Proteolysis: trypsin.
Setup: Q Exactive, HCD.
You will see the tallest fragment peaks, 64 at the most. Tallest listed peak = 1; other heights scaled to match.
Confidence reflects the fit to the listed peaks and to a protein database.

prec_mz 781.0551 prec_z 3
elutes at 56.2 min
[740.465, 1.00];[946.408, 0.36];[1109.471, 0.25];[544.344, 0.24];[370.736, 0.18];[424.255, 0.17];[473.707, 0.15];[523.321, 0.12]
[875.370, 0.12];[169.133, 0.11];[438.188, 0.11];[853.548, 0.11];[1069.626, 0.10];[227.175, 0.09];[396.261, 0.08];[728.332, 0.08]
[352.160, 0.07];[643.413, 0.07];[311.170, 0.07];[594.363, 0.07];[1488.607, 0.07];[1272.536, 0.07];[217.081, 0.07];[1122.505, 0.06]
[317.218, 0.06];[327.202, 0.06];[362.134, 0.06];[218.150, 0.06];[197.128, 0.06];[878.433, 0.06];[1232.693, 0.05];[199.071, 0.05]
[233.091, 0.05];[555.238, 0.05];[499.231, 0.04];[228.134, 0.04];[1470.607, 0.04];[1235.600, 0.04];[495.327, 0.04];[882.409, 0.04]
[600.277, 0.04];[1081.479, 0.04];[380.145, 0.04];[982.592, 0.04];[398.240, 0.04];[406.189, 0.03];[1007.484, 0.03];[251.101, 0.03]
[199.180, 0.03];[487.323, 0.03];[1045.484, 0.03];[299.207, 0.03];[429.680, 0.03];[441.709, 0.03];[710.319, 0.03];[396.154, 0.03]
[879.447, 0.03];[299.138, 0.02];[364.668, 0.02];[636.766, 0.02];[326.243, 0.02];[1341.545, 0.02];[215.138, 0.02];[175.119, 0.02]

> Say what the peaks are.
y2 (218.150), y3 (317.218), y5 (487.323), y6 (544.344), y7 (643.413), y8 (740.465), y8²⁺ (370.736), y9 (853.548), y10 (982.592), y11 (1069.626), y12 (1232.693), b3 (352.160), b4 (499.231), b5 (600.277), b6 (728.332), b6²⁺ (364.668), b7 (875.370), b7²⁺ (438.188), b8 (946.408), b8²⁺ (473.707), b9 (1109.471), b9²⁺ (555.238), b10 (1272.536), b10²⁺ (636.766), b12 (1488.607), y3-H2O (299.207), b6-H2O (710.319), b7-NH3²⁺ (429.680), b8-CH4SO (882.409), b11-H2O (1341.545), b12-H2O (1470.607), a9 (1081.479), int(PV-CO) (169.133), int(PV) (197.128), int(SE-H2O) (199.071), int(SE) (217.081), int(GGL) (228.134), int(YS-H2O) (233.091), int(YS) (251.101), int(PVGG) (311.170), int(VGGL) (327.202), int(YSE-H2O) (362.134), int(YSE) (380.145), int(PVGGL) (424.255), int(PVGGLV) (523.321)

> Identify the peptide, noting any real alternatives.
* DVHFTQM[+15.9949]AYYSEIPVGGLVAK: 0.99

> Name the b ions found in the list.
b3, b4, b5, b6, b7, b8, b9, b10 and b12.

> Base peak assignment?
The peak at m/z 740.465 comes from y8, that is, the last 8 residues (PVGGLVAK), charge 1+.

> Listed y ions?
y2, y3, y5, y6, y7, y8, y9, y10, y11 and y12.

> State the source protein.
N-alpha-acetyltransferase NAT5 (NAT5, Q08689), residues 57 to 77.